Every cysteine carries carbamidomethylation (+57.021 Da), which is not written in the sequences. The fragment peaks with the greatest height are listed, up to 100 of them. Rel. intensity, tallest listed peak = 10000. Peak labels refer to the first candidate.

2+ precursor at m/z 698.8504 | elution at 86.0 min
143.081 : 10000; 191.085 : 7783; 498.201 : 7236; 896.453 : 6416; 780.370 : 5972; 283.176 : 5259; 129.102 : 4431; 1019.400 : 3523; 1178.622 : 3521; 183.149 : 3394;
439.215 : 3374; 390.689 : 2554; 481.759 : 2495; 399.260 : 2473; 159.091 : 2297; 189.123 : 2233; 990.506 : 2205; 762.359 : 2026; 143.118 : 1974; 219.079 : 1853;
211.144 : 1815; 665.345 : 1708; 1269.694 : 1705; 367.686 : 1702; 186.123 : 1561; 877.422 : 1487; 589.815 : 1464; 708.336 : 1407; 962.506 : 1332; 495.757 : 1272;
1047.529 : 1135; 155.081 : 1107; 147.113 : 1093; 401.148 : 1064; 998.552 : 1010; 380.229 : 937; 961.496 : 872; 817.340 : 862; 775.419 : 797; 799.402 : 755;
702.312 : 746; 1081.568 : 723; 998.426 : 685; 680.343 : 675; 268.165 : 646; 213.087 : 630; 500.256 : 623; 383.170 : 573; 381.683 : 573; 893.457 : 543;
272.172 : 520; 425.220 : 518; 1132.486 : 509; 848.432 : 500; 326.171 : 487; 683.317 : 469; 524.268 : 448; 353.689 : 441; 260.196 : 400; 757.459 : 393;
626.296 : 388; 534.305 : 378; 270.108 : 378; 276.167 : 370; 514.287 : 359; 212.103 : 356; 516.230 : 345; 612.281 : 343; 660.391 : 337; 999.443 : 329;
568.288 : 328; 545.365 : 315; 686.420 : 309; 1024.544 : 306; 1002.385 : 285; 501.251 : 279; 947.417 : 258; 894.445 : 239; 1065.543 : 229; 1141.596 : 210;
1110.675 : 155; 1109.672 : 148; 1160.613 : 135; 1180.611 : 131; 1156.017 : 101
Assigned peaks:
y2 189.123
a2 191.085
b2 219.079
internal PIG 268.165
internal PGK 283.176
internal DPI 326.171
b8-H2O++ 367.686
internal PGKP 380.229
y4 399.260
internal PGMD 401.148
internal PPGMD 498.201
b5 501.251
y5 514.287
internal PGKPPG 534.305
y12++ 589.815
y8 799.402
y9 896.453
y10 1024.544
y11 1081.568
y12-H2O 1160.613
y12 1178.622
Top hit: SMPGKPPGMDPIGI
How sure: 0.99
Calculated monoisotopic mass: 1395.6890 Da
Precursor mass error: -2.0 ppm
Intensity explained: 37%
Peptide ends: one end was not made by the enzyme

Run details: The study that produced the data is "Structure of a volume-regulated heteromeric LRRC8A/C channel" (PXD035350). Species listed for the study: Homo sapiens and Mus musculus. Affinity-purified complexes digested with iST kit, heavy peptides spiked in; nanoUPLC C18 column, 60 min gradient, Orbitrap Exploris 480 in PRM mode and DDA. Digestion enzyme: trypsin. Instrument used: Orbitrap Exploris 480.